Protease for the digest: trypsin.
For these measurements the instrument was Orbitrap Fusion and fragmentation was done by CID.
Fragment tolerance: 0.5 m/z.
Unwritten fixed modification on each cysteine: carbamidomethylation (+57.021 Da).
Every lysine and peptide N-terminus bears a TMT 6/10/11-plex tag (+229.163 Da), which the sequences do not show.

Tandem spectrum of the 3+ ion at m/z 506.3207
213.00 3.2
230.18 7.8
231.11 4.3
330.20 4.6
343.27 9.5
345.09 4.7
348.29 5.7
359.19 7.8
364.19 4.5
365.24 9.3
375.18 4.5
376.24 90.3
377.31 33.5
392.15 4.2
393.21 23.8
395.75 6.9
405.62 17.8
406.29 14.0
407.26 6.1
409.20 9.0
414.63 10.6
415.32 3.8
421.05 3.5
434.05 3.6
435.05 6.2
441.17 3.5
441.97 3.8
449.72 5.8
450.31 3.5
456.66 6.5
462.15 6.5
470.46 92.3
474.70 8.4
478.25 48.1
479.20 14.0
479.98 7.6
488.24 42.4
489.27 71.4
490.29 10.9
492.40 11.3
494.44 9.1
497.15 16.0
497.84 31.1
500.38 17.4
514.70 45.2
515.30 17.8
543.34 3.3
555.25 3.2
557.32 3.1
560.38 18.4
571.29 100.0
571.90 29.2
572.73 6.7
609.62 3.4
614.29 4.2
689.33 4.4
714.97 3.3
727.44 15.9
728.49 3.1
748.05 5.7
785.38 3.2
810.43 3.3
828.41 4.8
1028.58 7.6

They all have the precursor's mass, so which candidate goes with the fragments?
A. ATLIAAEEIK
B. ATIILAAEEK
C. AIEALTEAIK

Answer: C

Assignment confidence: 99%
Assigned peaks:
571.29: b9^2
470.46: b7-H2O^2
376.24: y1
489.27: y2
514.70: b8^2
488.24: y7^2
560.38: y3
500.38: precursor-H2O^3
727.44: b5
490.29: y2 M+1
414.63: b6^2
359.19: y1-NH3
1028.58: b8
395.75: y5^2
828.41: b6
364.19: b5^2
689.33: y4
614.29: b4
810.43: b6-H2O
728.49: b5 M+1